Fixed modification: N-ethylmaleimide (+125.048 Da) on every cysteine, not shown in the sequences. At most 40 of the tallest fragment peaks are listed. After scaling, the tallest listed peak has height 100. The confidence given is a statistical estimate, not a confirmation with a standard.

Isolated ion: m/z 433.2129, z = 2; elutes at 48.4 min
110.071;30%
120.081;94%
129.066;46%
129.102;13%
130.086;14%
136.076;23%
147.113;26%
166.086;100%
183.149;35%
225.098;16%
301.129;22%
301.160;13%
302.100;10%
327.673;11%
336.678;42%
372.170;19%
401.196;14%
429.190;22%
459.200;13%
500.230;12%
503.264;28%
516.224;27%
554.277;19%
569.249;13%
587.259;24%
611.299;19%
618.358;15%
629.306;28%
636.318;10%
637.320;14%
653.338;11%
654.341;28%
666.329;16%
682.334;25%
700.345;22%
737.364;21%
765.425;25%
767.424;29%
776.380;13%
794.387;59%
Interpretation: AGAYHSLF
P(correct): 99%
Formula: C41H56N10O11; Precursor error: -2.0 ppm; Explained intensity: 61%; Termini: one end was not made by the enzyme
Annotation: 166.086 -> y1; 120.081 -> immonium F; 794.387 -> y7; 129.066 -> b2; 110.071 -> immonium H; 503.264 -> y4; 682.334 -> b7-H2O; 587.259 -> b6; 136.076 -> immonium Y; 429.190 -> internal-GAYH; 301.129 -> internal-YH; 700.345 -> b7; 737.364 -> y6; 372.170 -> internal-AYH; 666.329 -> y5; 225.098 -> internal-HS; 569.249 -> b6-H2O; 459.200 -> internal-AYHS; 776.380 -> y7-H2O; 500.230 -> b5

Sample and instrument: Species listed for the study: Yarrowia lipolytica and Rhodotorula toruloides. The sample: strain: IFO0880; material: cells; method: label-free data-dependent acquisition, Orbitrap Fusion Lumos. The sample was digested using trypsin. Peptide fragmentation: HCD.